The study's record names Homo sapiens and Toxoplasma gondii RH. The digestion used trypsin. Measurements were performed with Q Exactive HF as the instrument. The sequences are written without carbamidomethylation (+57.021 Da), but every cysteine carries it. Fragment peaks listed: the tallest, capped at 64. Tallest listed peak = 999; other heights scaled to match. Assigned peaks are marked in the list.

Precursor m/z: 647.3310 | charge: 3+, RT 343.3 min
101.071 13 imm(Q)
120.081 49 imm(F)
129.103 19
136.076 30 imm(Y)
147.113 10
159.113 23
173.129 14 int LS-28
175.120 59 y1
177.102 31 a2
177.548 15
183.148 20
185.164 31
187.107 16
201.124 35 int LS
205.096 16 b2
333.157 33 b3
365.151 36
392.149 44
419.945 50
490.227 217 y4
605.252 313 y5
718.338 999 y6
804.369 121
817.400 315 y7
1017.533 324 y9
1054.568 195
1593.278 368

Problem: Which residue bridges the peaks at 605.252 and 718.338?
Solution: Taking the difference yields 113.086, in agreement with leucine or isoleucine (L/I), residue mass 113.084.

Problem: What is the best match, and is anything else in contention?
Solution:
1. GFQYSNLLSLVIDEADR 99%

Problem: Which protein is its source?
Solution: ATP-dependent RNA helicase (BN1205_097020, B9PIG8, Toxoplasma gondii), residues 227 to 243.

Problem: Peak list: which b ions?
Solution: b2 and b3.

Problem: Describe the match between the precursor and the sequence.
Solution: The m/z calculates to 647.3302, so the error is +1.3 ppm.

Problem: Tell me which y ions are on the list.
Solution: y1, y4, y5, y6, y7 and y9.